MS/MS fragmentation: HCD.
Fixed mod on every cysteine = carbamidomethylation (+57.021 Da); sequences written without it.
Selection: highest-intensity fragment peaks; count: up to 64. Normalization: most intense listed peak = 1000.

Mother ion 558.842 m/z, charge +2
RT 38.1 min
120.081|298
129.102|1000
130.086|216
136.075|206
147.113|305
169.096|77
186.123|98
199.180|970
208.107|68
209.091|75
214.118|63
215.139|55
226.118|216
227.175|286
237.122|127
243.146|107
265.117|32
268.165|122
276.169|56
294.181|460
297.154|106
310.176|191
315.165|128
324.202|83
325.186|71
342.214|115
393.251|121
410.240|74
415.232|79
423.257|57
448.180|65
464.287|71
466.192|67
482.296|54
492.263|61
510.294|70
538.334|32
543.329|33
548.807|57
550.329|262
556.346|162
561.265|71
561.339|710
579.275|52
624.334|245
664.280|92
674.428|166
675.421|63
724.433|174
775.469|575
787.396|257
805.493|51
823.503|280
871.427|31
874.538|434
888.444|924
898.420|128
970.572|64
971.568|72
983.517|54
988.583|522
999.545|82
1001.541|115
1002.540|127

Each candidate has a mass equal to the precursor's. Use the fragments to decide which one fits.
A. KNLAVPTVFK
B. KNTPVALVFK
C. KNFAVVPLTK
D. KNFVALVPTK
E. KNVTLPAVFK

Result: E, KNVTLPAVFK. b and y ions matched in the spectrum: 9 for A, 9 for B, 5 for C, 5 for D and 15 for E.

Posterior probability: 99%
Peak identities: 120.081 Imm-F; 129.102 y1-H2O; 130.086 y1-NH3; 147.113 y1; 169.096 int PA; 186.123 int NV-CO; 214.118 int NV; 215.139 int TL; 226.118 b2-NH3; 243.146 b2; 268.165 int PAV; 276.169 y2-H2O; 294.181 y2; 297.154 int NVT-H2O; 315.165 int NVT; 324.202 b3-H2O; 325.186 b3-NH3; 342.214 b3; 393.251 y3; 415.232 int PAVF; 464.287 y4; 538.334 b5-H2O; 550.329 p-NH3++; 556.346 b5; 561.339 y5; 674.428 y6; 724.433 b7; 775.469 y7; 805.493 b8-H2O; 823.503 b8; 874.538 y8; 970.572 b9; 971.568 y9-NH3; 988.583 y9